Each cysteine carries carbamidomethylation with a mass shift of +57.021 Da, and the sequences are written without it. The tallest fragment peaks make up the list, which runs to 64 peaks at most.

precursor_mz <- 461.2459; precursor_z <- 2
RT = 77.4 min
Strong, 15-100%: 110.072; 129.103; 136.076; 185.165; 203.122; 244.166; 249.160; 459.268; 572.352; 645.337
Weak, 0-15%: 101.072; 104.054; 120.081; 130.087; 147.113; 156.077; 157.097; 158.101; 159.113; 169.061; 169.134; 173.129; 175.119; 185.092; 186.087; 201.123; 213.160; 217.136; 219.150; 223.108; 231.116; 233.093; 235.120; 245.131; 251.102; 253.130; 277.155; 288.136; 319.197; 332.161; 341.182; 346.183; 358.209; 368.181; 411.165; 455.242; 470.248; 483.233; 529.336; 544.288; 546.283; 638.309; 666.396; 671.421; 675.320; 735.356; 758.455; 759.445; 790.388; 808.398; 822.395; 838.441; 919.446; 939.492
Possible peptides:
- LYTWNPK, 99%
Modified residues: none
Chemical formula: C45H64N10O11
Explained intensity: 39%
Precursor neutral mass: 920.477 Da
Marked peaks: {"147.11": "y1", "244.17": "y2", "358.21": "y3", "544.29": "y4", "645.34": "y5", "808.40": "y6", "277.16": "b2", "129.10": "y1-H2O", "130.09": "y1-NH3", "341.18": "y3-NH3", "790.39": "y6-H2O", "249.16": "a2", "136.08": "imm. Y"}
Probable second peptide in the scan: VIMVTGDHPITAK (3+), giving b2 213.16, y3 319.20, y5 529.34, y6 666.40, y8 838.44, y9 939.49

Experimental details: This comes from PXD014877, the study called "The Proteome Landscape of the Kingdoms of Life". Protease for the digest: trypsin. The spectra come from Q Exactive, and fragmentation was by HCD.